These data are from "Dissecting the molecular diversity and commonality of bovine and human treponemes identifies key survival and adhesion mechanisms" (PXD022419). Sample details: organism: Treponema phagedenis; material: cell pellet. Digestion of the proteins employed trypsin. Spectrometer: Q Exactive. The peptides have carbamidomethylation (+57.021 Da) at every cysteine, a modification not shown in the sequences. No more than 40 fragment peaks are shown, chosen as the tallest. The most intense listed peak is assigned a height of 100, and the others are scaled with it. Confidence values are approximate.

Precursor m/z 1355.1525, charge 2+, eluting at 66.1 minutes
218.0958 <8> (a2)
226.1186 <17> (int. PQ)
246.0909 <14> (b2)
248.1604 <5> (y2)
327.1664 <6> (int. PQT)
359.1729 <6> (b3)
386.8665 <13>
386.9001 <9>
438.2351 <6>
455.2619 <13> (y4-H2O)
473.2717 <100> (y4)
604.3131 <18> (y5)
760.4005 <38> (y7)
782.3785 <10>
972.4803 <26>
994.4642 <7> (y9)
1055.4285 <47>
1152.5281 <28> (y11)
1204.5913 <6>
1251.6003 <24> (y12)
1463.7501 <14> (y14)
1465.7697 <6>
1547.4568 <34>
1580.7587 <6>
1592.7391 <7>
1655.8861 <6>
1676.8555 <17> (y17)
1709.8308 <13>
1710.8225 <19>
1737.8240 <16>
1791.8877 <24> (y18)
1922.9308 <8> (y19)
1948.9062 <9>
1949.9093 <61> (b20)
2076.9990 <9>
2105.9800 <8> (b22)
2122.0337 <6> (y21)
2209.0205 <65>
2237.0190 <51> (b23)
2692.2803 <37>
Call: NMITGAAQMDGGVLVVSAPDGVMPQTK plus a sodium ion in place of a proton (+21.982 Da), site not determined 0.90